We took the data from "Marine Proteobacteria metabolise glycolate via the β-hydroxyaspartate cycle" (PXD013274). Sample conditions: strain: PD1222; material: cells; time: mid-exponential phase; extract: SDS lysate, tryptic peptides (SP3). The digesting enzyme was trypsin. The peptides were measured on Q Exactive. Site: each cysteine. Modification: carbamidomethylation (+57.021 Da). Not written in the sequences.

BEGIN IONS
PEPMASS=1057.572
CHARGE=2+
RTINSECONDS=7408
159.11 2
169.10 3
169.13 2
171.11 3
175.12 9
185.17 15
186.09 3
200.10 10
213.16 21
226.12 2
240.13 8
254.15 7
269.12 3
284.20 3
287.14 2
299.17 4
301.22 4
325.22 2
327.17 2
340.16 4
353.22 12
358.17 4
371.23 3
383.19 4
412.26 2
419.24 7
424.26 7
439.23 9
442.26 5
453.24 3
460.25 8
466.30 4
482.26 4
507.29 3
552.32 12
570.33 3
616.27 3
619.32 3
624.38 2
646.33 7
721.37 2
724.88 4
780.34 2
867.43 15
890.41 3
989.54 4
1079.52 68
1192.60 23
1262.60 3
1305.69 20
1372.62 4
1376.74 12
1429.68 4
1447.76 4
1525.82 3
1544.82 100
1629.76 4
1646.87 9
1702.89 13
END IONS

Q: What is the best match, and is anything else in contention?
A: IVAQGTPAALLPDFTAEMIR [confident, 99%]

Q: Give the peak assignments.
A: int(PA) 169.10, int(VA) 171.11, y1 175.12, a2 185.17, int(QG) 186.09, int(AQ) 200.10, b2 213.16, int(PAA) 240.13, int(QGT-18) 269.12, b3 284.20, int(QGT) 287.14, int(VAQ) 299.17, int(GTPA) 327.17, int(PAAL) 353.22, int(AQGT) 358.17, b4 412.26, y3 419.24, int(PAALL) 466.30, b6-18 552.32, b6 570.33, y5 619.32, y7 867.43, y9 1079.52, y10 1192.60, y11 1305.69, y12 1376.74, y13 1447.76, y14 1544.82, y16 1702.89